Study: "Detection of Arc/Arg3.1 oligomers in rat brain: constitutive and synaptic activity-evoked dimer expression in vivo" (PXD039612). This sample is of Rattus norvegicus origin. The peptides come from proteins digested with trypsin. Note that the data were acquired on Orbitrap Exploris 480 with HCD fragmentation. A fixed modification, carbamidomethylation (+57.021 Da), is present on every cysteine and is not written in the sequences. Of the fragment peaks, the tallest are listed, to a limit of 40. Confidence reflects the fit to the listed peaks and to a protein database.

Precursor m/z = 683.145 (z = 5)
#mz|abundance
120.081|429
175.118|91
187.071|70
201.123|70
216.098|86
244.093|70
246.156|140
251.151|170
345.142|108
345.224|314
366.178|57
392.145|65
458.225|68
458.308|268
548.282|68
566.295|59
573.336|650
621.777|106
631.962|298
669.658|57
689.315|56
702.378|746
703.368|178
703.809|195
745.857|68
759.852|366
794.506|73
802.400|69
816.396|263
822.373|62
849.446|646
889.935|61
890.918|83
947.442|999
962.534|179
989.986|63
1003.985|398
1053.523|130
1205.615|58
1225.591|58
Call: LHDSISEEGHHYLIFDLVTGGELFEDIVAR
Confidence: 0.99
PTMs: none; Formula: C154H231N39O49; Calculated monoisotopic mass: 3410.6783 Da; Bonds covered: 19 of 29; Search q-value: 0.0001; Protein match: Calcium/calmodulin-dependent protein kinase type II subunit alpha (Camk2a, P11275); Species: Rattus norvegicus; Neutral mass: 3410.689 Da; Residues whose order the peaks leave open: L1-H2, S4-I5, S6-H11, Y12-L13, G20-E22
Labelled peaks: 175.118 = y1; 246.156 = y2; 345.224 = y3; 458.308 = y4; 573.336 = y5; 702.378 = y6; 849.446 = y7; 962.534 = y8; 1205.615 = y11; 703.368 = y13(2+); 251.151 = b2; 366.178 = b3; 566.295 = b5; 621.777 = b11(2+); 759.852 = b13(2+); 816.396 = b14(2+); 889.935 = b15(2+); 947.442 = b16(2+); 631.962 = b16(3+); 1003.985 = b17(2+); 669.658 = b17(3+); 1053.523 = b18(2+); 1225.591 = b22(2+); 548.282 = b5-H2O; 187.071 = int. EG; 201.123 = int. SI; 216.098 = int. TGG; 244.093 = int. GGE; 345.142 = int. TGGE; 392.145 = int. FED; 120.081 = imm F